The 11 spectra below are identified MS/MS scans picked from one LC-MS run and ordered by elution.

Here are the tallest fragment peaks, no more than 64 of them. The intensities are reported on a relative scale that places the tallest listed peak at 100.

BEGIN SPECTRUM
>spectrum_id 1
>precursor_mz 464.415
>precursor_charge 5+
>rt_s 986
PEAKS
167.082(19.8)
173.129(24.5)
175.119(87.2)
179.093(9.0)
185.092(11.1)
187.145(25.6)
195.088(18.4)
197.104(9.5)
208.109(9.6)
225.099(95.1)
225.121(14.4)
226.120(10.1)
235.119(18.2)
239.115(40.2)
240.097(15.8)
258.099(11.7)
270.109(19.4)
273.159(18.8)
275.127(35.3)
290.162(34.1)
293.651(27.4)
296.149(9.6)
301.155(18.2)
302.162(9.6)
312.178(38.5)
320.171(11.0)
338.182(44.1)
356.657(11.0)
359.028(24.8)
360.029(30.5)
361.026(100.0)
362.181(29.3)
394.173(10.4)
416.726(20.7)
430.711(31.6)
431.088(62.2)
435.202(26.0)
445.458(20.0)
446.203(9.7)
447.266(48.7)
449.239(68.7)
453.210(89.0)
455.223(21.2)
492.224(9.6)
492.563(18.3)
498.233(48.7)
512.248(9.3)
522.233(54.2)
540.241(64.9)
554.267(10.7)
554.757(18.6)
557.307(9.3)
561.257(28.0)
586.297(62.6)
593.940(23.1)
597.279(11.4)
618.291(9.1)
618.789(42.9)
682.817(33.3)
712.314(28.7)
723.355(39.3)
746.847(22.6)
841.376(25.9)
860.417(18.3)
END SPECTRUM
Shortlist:
  HSLDSPGDQQQQHHHHHHR [high]
Modifications: none | Species: Saccharomyces cerevisiae | Order taken from the database: H1-S2, G7-H13
Peaks accounted for:
internal SP-18 167.082
y1 175.119
internal SP 185.092
a2 197.104
b2 225.099
y3^2+ 225.121
internal PGD 270.109
internal HH 275.127
y4^2+ 293.651
y2 312.178
b3-18 320.171
b3 338.182
y5^2+ 362.181
y6^2+ 430.711
b4-18 435.202
y3 449.239
b4 453.210
a5 512.248
b5-18 522.233
b5 540.241
y8-17^2+ 554.757
y13^3+ 561.257
y4 586.297
y9-17^2+ 618.789
y10-17^2+ 682.817
y5 723.355
y11-17^2+ 746.847
y13^2+ 841.376
y6 860.417

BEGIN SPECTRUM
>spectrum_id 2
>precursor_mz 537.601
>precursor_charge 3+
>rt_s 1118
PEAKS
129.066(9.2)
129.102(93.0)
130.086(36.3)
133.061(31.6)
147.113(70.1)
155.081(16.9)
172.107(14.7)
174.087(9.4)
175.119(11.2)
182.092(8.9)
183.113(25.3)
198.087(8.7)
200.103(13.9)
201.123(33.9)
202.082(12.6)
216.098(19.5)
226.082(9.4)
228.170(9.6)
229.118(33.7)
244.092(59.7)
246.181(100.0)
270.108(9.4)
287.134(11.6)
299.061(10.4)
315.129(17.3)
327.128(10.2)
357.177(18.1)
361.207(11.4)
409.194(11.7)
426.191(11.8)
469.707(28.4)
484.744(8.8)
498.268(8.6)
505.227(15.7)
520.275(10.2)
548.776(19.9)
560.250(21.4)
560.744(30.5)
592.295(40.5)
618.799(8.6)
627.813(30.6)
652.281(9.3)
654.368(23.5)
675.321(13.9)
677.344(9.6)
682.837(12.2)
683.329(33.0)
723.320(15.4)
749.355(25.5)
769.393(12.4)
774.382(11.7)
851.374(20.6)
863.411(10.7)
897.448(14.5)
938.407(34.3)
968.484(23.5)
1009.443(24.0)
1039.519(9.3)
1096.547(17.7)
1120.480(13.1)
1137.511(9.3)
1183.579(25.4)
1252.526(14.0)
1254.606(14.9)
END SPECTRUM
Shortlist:
  IDQASGAAQDRHDVK [high]
Modifications: none | Species: Saccharomyces cerevisiae | Order taken from the database: none
Peaks accounted for:
internal GA 129.066
y1-18 129.102
y1-17 130.086
y1 147.113
internal QA-28 172.107
internal ASG-18 198.087
internal QA 200.103
a2 201.123
internal ASG 216.098
y2-18 228.170
b2 229.118
internal DQ 244.092
y2 246.181
internal QAS 287.134
internal DQA 315.129
b3 357.177
y3 361.207
internal DRH 409.194
y8^2+ 484.744
y4 498.268
y10^2+ 548.776
y11^2+ 592.295
y12-18^2+ 618.799
y12^2+ 627.813
y5 654.368
y13-18^2+ 682.837
y13-17^2+ 683.329
y14^2+ 749.355
y6 769.393
y7 897.448
y8 968.484
y9 1039.519
y10 1096.547
y11 1183.579
y12 1254.606

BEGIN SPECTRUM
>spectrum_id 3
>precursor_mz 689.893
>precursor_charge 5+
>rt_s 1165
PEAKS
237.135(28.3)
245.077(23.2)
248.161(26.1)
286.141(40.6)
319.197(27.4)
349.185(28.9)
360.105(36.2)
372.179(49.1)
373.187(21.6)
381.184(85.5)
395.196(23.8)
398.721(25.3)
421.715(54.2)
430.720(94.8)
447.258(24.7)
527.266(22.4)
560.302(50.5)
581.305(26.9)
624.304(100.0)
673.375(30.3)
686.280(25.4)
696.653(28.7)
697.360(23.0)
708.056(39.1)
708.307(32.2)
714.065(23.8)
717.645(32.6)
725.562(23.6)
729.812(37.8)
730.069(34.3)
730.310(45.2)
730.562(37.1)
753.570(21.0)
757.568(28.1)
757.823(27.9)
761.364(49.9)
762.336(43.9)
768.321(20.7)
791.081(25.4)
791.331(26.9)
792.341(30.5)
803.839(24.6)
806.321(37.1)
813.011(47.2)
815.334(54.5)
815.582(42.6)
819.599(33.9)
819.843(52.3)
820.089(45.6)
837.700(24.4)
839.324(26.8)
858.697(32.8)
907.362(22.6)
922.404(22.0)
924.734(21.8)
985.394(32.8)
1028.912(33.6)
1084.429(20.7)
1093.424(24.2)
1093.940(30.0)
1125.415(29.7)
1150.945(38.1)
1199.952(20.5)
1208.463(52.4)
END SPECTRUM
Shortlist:
  GLDDESGPTHGNDSGNHRHNEEDDVHTQM[Oxidation]TK [fairly high]
Modifications: oxidation on M29 | Species: Saccharomyces cerevisiae | Order taken from the database: G1-D3, D4-G7, P8-T9, G11-D13, S14-D24, T27-Q28, T30-K31
Peaks accounted for:
y2 248.161
b3 286.141
y6-64^2+ 349.185
internal DDE 360.105
y6-18^2+ 372.179
y6^2+ 381.184
y3 395.196
y7-64^2+ 398.721
y7-18^2+ 421.715
y7^2+ 430.720
y5-64 560.302
y5 624.304
y6-64 697.360
y18^3+ 717.645
y6 761.364
y13-18^2+ 791.331
y21^3+ 813.011
y22^3+ 858.697
y24^3+ 924.734

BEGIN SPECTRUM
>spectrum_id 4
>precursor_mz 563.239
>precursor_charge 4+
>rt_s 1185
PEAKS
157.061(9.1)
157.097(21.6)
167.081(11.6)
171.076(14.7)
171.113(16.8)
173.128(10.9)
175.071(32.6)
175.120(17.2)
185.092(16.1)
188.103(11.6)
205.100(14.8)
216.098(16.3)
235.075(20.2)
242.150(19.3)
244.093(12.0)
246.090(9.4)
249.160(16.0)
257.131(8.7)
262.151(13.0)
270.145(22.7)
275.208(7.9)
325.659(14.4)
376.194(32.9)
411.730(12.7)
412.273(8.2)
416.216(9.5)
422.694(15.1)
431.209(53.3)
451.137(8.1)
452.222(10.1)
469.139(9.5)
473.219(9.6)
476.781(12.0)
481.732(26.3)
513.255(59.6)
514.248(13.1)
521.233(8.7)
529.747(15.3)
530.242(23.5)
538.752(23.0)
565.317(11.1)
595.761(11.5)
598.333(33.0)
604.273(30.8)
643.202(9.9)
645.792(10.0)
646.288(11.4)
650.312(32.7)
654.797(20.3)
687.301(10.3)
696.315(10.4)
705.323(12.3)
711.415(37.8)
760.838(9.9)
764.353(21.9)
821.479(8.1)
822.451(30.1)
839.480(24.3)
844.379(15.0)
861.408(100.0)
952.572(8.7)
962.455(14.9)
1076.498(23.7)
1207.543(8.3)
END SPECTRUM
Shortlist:
  SSSM[Oxidation]M[Oxidation]SPTTTMNTPNHHNSR [high]
Modifications: oxidation on M4 and oxidation on M5 | Species: Saccharomyces cerevisiae | Order taken from the database: S3-S6, P7-T8
Peaks accounted for:
b2-18 157.061
internal SP-28 157.097
internal SP-18 167.081
b2 175.071
y1 175.120
internal SP 185.092
internal NT-28 188.103
internal NT 216.098
internal SM[Oxidation] 235.075
b3-18 244.093
internal MN 246.090
y4^2+ 257.131
y2 262.151
y5^2+ 325.659
y3 376.194
y7-17^2+ 422.694
y7^2+ 431.209
internal SSM[Oxidation]M[Oxidation] 469.139
y8-17^2+ 473.219
y8^2+ 481.732
y4 513.255
y9-18^2+ 529.747
y9-17^2+ 530.242
y9^2+ 538.752
y10-17^2+ 595.761
y10^2+ 604.273
b6 643.202
y11-18^2+ 645.792
y11-17^2+ 646.288
y5 650.312
y11^2+ 654.797
internal PNHHNS 687.301
y12-18^2+ 696.315
y12^2+ 705.323
y6 764.353
y7-17 844.379
y7 861.408
y8 962.455
y9 1076.498
y10 1207.543

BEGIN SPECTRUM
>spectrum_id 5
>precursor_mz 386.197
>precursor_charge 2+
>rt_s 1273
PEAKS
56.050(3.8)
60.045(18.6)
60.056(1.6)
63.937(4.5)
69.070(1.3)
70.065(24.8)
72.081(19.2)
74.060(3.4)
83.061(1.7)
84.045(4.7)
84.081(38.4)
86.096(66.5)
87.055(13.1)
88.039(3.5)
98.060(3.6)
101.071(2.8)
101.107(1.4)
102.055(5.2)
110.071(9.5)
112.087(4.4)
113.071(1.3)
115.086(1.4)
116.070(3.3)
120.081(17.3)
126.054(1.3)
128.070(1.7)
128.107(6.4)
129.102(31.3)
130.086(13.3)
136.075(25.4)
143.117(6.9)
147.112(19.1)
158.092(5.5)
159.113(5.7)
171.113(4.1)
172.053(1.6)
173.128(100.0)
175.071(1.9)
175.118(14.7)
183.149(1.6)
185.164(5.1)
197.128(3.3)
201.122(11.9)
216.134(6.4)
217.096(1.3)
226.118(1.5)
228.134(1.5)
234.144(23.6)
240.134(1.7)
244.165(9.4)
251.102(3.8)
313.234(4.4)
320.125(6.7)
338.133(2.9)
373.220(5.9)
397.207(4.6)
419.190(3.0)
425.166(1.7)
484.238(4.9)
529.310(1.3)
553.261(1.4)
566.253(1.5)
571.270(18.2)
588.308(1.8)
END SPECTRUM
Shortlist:
  SLSSYSK [fairly high]
Modifications: none | Species: Saccharomyces cerevisiae | Order taken from the database: S1-L2
Peaks accounted for:
a1 60.045
K-17 immonium 84.081
L/I immonium 86.096
K immonium 101.107
y1-18 129.102
y1-17 130.086
Y immonium 136.075
y1 147.112
a2 173.128
internal SS 175.071
b2 201.122
y2-18 216.134
y2 234.144
internal SY 251.102
internal SSY-18 320.125
internal SSY 338.133
y3 397.207
internal SSYS 425.166
y4 484.238
y5-18 553.261
y5 571.270

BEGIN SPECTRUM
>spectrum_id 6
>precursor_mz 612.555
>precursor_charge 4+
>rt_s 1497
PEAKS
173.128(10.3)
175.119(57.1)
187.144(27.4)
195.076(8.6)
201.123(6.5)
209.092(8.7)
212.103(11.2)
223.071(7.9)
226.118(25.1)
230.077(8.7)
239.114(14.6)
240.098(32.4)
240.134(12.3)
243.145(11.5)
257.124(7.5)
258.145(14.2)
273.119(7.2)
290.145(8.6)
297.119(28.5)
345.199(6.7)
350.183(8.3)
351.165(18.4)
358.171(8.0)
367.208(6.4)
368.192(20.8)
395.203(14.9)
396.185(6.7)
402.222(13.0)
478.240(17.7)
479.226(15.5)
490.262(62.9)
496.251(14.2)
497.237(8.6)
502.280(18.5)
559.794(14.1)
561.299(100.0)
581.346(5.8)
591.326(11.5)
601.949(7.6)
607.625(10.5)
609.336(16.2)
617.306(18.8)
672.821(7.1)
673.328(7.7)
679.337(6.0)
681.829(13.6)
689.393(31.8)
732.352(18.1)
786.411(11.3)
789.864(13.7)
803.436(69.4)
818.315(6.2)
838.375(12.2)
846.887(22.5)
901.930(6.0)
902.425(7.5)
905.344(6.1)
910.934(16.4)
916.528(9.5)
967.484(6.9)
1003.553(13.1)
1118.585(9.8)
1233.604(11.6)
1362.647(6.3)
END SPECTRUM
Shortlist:
  QQGVTIKNDTEDDSINKASIDR [high]
Modifications: none | Species: Saccharomyces cerevisiae | Order taken from the database: G3-T5, S19-I20
Peaks accounted for:
internal VT-28 173.128
y1 175.119
internal VT 201.123
internal ND 230.077
b2-18 239.114
b2-17 240.098
internal GVT-18 240.134
internal KN 243.145
b2 257.124
internal GVT 258.145
y2-17 273.119
y2 290.145
b3-17 297.119
y6^2+ 345.199
internal KND 358.171
b4-18 395.203
b4-17 396.185
y7^2+ 402.222
y4 490.262
b5-18 496.251
b5-17 497.237
y9^2+ 502.280
y10^2+ 559.794
y5 561.299
y16^3+ 607.625
b6-18 609.336
y11^2+ 617.306
y12-18^2+ 672.821
y12-18^2+ M+1 673.328
y12^2+ 681.829
y6 689.393
y13^2+ 732.352
y7-17 786.411
y14^2+ 789.864
y7 803.436
y15-17^2+ 838.375
y15^2+ 846.887
y16-18^2+ 901.930
y16-17^2+ 902.425
y16^2+ 910.934
y8 916.528
y17^2+ 967.484
y9 1003.553
y10 1118.585
y11 1233.604
y12 1362.647

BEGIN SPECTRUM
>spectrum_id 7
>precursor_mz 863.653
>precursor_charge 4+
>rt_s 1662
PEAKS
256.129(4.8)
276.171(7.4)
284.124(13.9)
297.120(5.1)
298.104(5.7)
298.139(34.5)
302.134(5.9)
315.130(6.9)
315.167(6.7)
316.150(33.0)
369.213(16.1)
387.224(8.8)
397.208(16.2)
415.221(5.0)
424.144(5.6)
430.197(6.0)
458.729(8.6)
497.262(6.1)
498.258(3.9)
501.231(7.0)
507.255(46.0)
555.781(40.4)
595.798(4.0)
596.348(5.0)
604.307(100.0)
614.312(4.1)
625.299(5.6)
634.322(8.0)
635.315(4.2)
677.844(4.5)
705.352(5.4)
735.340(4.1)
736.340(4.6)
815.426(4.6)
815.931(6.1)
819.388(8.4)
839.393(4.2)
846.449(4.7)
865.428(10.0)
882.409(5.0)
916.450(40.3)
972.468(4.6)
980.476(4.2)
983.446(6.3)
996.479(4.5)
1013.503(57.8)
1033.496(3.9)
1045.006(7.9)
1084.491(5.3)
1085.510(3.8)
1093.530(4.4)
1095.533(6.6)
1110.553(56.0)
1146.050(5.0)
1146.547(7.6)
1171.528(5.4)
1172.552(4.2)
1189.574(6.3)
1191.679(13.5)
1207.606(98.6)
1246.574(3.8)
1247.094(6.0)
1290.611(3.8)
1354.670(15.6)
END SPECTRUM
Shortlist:
  IDSVQADSGSNSTTEQSDFKFPPPPNAHQGHR [high]
Modifications: none | Species: Saccharomyces cerevisiae | Order taken from the database: I1-S3, Q5-A6, D7-S10, Q16-D18, F19-K20, Q29-R32
Peaks accounted for:
internal FK 276.171
internal DSV-18 284.124
b3-18 298.139
internal DSV 302.134
internal QAD 315.130
internal SVQ 315.167
b3 316.150
a4 387.224
b4-18 397.208
b4 415.221
internal DSVQ 430.197
y8^2+ 458.729
y4 497.262
y9^2+ 507.255
y10^2+ 555.781
y11-17^2+ 595.798
y11^2+ 604.307
b6 614.312
y5 634.322
y12^2+ 677.844
y6 705.352
y14^2+ 815.426
y14^2+ M+1 815.931
y7 819.388
y8 916.450
y17^2+ 980.476
y9-17 996.479
y9 1013.503
y18^2+ 1045.006
y10-17 1093.530
y19^2+ 1095.533
y10 1110.553
y20^2+ 1146.050
y20^2+ M+1 1146.547
b22^2+ 1171.528
y21^2+ 1189.574
y11 1207.606
y22^2+ 1246.574
y12 1354.670

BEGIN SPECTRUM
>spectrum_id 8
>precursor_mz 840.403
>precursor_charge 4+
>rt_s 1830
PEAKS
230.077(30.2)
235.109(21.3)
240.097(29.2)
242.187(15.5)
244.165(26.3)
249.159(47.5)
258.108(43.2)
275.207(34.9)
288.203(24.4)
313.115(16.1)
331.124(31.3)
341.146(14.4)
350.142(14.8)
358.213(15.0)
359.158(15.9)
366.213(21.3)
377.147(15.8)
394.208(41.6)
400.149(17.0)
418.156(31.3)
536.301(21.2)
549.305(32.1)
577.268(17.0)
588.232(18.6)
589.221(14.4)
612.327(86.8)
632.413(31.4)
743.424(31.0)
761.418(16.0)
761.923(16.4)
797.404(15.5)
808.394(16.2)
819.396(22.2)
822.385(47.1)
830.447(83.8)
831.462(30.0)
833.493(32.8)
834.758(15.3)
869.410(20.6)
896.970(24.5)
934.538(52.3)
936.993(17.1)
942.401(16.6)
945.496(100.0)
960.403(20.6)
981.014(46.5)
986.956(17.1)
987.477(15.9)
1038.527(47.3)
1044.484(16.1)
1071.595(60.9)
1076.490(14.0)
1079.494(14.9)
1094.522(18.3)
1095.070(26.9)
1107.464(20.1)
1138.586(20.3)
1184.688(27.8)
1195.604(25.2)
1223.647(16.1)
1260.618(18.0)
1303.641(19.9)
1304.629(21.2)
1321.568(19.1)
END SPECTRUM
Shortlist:
  STSTNDFSENSLDAPHDQEVIHTSNPFLKK [fairly high]
Modifications: none | Species: Saccharomyces cerevisiae | Order taken from the database: S1-F7, S8-E9, H16-V20, S24-N25, P26-L28
Peaks accounted for:
internal ND 230.077
internal FS 235.109
internal LK 242.187
b3-18 258.108
y2 275.207
internal TND-18 313.115
internal TND 331.124
internal PFL 358.213
b4-18 359.158
internal NDF 377.147
internal STND 418.156
y9^2+ 536.301
b6-18 588.232
y5 632.413
y13-18^2+ 761.923
y21^3+ 797.404
y7 833.493
y15^2+ 896.970
y8 934.538
y16^2+ 945.496
y17^2+ 981.014
y18^2+ 1038.527
y9 1071.595
y19^2+ 1095.070
y20^2+ 1138.586
y10 1184.688
y21^2+ 1195.604
y23^2+ 1303.641

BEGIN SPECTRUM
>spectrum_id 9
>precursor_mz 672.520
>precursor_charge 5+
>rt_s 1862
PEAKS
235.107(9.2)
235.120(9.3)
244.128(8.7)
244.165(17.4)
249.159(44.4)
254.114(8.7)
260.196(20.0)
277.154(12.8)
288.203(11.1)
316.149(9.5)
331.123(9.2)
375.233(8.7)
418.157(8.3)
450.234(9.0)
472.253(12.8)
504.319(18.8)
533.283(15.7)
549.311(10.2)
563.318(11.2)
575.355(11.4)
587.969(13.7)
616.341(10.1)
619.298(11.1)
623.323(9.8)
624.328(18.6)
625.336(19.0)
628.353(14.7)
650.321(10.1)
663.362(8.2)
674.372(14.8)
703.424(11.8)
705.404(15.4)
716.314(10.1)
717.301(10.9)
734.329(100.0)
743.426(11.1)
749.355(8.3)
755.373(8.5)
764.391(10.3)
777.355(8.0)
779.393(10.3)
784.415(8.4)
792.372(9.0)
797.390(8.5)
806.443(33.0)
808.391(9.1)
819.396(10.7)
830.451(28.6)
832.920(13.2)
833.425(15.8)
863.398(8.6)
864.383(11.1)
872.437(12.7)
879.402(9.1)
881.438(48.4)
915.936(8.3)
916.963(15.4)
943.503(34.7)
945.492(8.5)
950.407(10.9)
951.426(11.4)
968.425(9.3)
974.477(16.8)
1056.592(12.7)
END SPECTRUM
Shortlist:
  KSTSTNDFSENSLDAPHDQEVIHTSNPFLK [fairly high]
Modifications: none | Species: Saccharomyces cerevisiae | Order taken from the database: K1-N6, F8-S9, E10-L13, D18-V21, S25-N26, P27-F28, L29-K30
Peaks accounted for:
internal FS 235.107
internal PH 235.120
b5-18^2+ 244.128
y2 260.196
internal SLD 316.149
internal TND 331.123
internal STND 418.157
y8^2+ 472.253
y4 504.319
y15^3+ 587.969
b6 619.298
y6 705.404
b7-18 716.314
b7-17 717.301
b7 734.329
y13^2+ 764.391
y7 806.443
y14^2+ 832.920
y14^2+ M+1 833.425
b8-18 863.398
b8-17 864.383
y15-18^2+ 872.437
y15^2+ 881.438
y16^2+ 916.963
y8 943.503
b9-18 950.407
b9 968.425
y17^2+ 974.477
y9 1056.592

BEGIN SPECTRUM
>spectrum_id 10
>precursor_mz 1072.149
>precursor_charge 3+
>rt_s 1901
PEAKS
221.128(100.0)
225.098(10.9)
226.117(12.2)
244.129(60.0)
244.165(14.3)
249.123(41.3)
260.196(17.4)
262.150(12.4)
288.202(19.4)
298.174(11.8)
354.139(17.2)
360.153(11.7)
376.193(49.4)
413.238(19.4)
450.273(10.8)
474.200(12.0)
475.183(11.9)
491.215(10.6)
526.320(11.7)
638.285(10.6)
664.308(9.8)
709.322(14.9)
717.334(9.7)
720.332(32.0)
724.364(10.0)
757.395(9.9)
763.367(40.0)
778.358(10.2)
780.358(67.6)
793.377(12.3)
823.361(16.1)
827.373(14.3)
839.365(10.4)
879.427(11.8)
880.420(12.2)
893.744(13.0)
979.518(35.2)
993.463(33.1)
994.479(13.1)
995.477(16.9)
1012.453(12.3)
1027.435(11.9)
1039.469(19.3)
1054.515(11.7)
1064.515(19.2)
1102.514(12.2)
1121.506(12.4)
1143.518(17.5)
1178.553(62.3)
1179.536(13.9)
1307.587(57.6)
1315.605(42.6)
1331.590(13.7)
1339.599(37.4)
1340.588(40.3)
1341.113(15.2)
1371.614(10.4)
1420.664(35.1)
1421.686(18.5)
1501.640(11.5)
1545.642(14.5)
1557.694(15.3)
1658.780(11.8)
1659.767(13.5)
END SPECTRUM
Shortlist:
  TFSSNPFDDSKNTDTHLENANVAAFDNSR [high]
Modifications: none | Species: Saccharomyces cerevisiae | Order taken from the database: T1-F2, S3-N5, P6-D9, S10-D14, T15-H16, S28-R29
Peaks accounted for:
a2 221.128
b2 249.123
y2 262.150
internal DTH 354.139
internal PFD 360.153
y3 376.193
internal PFDD 475.183
y4 491.215
y5 638.285
y6 709.322
y7 780.358
y8 879.427
y9 993.463
y10 1064.515
y20^2+ 1102.514
y11 1178.553
y12 1307.587
y24^2+ 1339.599
y13 1420.664
y15 1658.780

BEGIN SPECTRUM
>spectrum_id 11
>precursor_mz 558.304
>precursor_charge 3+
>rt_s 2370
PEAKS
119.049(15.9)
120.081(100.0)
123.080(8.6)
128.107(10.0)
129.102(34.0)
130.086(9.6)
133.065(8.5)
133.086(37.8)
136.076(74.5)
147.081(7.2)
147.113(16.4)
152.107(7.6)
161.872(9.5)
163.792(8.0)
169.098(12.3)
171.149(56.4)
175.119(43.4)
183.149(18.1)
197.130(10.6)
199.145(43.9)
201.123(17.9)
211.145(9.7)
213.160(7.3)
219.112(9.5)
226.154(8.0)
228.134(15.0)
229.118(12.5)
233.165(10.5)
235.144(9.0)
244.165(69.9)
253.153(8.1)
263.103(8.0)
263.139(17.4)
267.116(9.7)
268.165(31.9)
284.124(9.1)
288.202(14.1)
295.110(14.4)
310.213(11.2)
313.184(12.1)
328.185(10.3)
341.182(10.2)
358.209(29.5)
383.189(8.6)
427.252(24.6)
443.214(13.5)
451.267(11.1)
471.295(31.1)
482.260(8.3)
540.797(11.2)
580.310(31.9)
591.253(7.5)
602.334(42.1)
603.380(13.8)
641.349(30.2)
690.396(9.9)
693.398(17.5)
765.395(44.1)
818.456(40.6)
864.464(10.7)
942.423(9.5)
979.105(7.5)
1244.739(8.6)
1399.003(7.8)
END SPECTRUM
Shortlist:
  VVLDVDPAVYMINPK [high]
Modifications: none | Species: Saccharomyces cerevisiae | Order taken from the database: L3-D4, V5-D6, P7-A8
Peaks accounted for:
y1-18 129.102
y1-17 130.086
Y immonium 136.076
y1 147.113
a2 171.149
b2 199.145
y2-18 226.154
y2 244.165
internal PAV 268.165
internal DPA 284.124
internal VLD 328.185
y3-17 341.182
y3 358.209
internal VDPA 383.189
b4 427.252
internal LDVD 443.214
y4 471.295
y5 602.334
b6 641.349
y6 765.395
y7 864.464

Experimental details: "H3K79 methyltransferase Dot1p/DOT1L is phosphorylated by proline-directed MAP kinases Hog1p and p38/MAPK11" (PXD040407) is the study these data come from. Taxonomy: Saccharomyces cerevisiae. The study maps sites on the H3K79 methyltransferase Dot1p that are phosphorylated by the MAP kinase Hog1p, using in vitro kinase assays with dead-kinase controls (Hog1p-K52R, Hog1p-D144A) to rule out co-purified kinases. This entry holds one run: Dot1p purified from a yeast hog1 slt2 double-knockout strain. Conditions of this sample: material: purified Dot1p protein (gel band). Proteolysis was carried out with trypsin. Spectra from Q Exactive HF.